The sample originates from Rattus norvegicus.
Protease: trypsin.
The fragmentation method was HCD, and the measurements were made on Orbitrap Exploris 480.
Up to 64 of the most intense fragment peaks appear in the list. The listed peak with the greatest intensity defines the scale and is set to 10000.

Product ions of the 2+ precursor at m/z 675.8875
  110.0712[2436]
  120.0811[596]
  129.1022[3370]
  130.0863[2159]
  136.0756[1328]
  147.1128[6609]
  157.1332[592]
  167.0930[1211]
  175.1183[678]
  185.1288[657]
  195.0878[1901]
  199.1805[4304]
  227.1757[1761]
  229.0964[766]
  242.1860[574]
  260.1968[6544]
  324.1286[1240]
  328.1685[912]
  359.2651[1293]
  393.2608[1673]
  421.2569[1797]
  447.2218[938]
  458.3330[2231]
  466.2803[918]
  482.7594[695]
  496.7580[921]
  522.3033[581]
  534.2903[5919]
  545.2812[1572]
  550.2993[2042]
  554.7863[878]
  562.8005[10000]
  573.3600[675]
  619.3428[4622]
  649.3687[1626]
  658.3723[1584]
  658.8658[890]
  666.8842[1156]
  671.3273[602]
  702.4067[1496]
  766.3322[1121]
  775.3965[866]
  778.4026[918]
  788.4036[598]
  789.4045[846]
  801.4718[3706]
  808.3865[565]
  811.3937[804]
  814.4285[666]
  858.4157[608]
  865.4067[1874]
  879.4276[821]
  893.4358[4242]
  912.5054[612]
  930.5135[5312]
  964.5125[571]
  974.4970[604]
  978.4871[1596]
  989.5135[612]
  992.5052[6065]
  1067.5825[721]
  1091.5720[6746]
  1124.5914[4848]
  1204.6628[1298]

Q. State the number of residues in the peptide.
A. A total of 12 residues.

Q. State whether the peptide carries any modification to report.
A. No reportable modification.

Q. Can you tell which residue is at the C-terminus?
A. K, lysine.

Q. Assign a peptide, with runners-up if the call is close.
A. {"LLGHEVEDVVIK": 0.99}

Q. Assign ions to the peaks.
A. {"Imm-H": 110.0712, "y1-H2O+": 129.1022, "y1-NH3+": 130.0863, "y1+": 147.1128, "int GH-CO": 167.0930, "int GH": 195.0878, "a2+": 199.1805, "b2+": 227.1757, "y2-H2O+": 242.1860, "y2+": 260.1968, "int GHE": 324.1286, "y3+": 359.2651, "a4+": 393.2608, "b4+": 421.2569, "b8++": 447.2218, "y4+": 458.3330, "b9++": 496.7580, "a5+": 522.3033, "y9++": 534.2903, "b5+": 550.2993, "y10++": 562.8005, "y5+": 573.3600, "y11++": 619.3428, "b6+": 649.3687, "precursor-H2O++": 666.8842, "y6+": 702.4067, "b7+": 778.4026, "y7+": 801.4718, "b8+": 893.4358, "y8-H2O+": 912.5054, "y8+": 930.5135, "a9+": 964.5125, "b9-H2O+": 974.4970, "b9+": 992.5052, "y9+": 1067.5825, "b10+": 1091.5720, "y10+": 1124.5914, "b11+": 1204.6628}

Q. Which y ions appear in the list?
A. y1, y2, y3, y4, y5, y6, y7, y8, y9, y10 and y11.

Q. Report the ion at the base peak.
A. It is y10++ at m/z 562.8005: the last 10 residues (GHEVEDVVIK), charge 2+.